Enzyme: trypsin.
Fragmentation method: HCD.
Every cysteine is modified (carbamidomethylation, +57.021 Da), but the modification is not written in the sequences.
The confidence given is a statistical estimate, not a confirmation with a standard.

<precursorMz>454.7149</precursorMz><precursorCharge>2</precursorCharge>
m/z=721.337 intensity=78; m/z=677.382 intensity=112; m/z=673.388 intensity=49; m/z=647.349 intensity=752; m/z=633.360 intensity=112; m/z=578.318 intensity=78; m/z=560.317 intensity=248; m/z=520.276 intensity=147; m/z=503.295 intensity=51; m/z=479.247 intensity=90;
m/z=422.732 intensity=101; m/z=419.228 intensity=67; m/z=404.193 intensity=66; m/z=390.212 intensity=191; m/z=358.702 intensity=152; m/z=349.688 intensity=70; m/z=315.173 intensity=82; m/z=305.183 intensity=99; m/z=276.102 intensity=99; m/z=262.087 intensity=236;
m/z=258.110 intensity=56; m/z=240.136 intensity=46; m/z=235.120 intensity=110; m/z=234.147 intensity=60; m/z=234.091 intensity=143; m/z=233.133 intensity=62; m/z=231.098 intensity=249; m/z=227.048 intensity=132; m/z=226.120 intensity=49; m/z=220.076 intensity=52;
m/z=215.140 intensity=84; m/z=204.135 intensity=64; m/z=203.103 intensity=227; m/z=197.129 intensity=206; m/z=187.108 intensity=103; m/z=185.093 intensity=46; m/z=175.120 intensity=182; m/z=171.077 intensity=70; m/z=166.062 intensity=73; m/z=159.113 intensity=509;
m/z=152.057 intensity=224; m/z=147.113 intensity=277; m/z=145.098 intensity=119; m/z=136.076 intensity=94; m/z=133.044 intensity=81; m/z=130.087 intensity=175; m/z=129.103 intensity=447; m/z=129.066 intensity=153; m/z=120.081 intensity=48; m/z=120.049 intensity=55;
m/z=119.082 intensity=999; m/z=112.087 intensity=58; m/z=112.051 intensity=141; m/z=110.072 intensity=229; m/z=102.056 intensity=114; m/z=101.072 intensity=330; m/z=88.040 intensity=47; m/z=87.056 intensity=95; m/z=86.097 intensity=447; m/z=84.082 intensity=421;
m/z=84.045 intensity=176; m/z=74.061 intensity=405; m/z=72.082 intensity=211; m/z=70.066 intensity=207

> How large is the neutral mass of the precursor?
907.415 Da, from (m/z − 1.00728) × 2.

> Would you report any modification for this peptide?
No, there is none to report.

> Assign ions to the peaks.
647.349 = y6, 86.097 = L/I immonium, 74.061 = a1, 560.317 = y5, 262.087 = b2, 390.212 = y3, 175.120 = y1, 234.091 = a2, 87.056 = N immonium, 315.173 = y6-H2O^2+, 133.044 = C(cam) immonium, 404.193 = y7^2+, 112.087 = R-NH3 immonium, 503.295 = y4

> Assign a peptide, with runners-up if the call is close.
TCSGLTNR, probability 99%

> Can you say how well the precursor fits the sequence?
m/z calculated: 454.7164. Resulting error: -3.2 ppm.

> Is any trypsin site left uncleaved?
None present.

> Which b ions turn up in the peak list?
b2.